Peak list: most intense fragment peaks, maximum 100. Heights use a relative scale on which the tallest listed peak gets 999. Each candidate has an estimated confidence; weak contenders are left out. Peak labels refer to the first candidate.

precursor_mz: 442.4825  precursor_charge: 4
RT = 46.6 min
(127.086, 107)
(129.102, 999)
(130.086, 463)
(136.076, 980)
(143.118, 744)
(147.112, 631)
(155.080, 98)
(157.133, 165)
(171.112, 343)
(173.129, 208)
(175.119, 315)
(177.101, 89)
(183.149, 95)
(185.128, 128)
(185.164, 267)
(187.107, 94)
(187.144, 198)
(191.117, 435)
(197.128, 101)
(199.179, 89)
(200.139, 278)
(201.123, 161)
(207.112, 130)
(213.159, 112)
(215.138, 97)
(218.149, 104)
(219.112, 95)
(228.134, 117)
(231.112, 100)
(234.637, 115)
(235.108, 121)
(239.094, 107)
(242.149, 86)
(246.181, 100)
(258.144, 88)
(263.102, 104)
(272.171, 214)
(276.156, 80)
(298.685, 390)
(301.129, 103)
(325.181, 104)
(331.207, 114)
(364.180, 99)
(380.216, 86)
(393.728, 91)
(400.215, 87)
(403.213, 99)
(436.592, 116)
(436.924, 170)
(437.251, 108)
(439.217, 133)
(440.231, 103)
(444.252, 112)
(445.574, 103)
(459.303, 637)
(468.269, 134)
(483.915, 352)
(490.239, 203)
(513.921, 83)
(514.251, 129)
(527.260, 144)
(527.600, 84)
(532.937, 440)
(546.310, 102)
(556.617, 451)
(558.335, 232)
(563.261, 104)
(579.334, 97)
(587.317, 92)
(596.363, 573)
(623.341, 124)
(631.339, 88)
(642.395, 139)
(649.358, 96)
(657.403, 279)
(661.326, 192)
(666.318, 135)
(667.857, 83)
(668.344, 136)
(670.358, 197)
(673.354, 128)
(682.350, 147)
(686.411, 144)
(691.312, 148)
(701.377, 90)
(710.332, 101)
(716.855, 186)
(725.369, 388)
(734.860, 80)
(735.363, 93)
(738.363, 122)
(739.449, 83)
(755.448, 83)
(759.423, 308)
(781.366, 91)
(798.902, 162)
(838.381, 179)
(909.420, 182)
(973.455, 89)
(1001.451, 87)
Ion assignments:
y1-H2O: 129.102
imm. Y: 136.076
a2: 143.118
y4: 459.303
y1: 147.112
y5: 596.363
y1-NH3: 130.086
y14^3: 556.617
y13^3: 532.937
int AF-CO: 191.117
y5^2: 298.685
y12^2: 725.369
y12^3: 483.915
b2: 171.112
y6: 759.423
int AFDR: 490.239
y12-NH3^2: 716.855
y13^2: 798.902
int YHGR: 514.251
int FD-CO: 235.108
int FD: 263.102
int YH: 301.129
y11^3: 445.574
y2: 246.181
y5-NH3: 579.334
int AF: 219.112
y6^2: 380.216
y11^2: 667.857
Candidate: VAFDRSGFQYHGRVK [99%]
Modified residues: none
Share of listed intensity explained: 51%

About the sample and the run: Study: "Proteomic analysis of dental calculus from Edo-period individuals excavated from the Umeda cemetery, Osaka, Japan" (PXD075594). Palaeoproteomic analysis of dental calculus from premodern commoners buried in an urban cemetery, used to identify dietary proteins and assess the accessibility of food items. Calculus from each individual was extracted separately, and EDTA and pellet fractions were analysed by LC-MS/MS alongside bone collagen stable isotope analysis. Calculus (<10 mg) decalcified with EDTA (Tryps-IN protocol); EDTA supernatant and washed pellet fractions digested with trypsin and Lys-C, C18 StageTip cleanup; LC-MS/MS on Orbitrap Q Exactive Plus. The sample: organism: Homo sapiens; material: dental calculus (archaeological). Protease: trypsin. Measured on Q Exactive Plus (HCD).